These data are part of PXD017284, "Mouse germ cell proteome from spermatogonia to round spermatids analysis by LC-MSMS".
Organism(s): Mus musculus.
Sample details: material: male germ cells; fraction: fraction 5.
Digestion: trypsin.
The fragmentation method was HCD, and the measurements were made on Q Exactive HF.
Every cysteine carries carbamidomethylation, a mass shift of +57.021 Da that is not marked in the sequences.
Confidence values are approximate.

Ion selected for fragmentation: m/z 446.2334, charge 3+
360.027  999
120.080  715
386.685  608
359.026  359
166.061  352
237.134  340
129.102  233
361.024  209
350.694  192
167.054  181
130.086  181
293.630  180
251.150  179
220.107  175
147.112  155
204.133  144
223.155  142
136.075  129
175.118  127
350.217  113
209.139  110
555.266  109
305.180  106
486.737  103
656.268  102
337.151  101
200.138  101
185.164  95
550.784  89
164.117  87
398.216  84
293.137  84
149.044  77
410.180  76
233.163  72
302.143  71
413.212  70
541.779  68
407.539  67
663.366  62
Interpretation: VHLVGIDIFTGK, carrying a calcium ion in place of two protons (+37.947 Da) at an undetermined site
Match confidence: 90%
Precursor neutral mass: 1335.678 Da
Peak labels:
  147.112 y1+
  204.133 y2+
  305.180 y3+
  550.784 y10++
  413.212 y11+++
  237.134 b2+
  350.217 b3+
  386.685 b7++
  129.102 y1-H2O+
  130.086 y1-NH3+
  541.779 y10-H2O++
  209.139 a2+
  120.080 Imm-F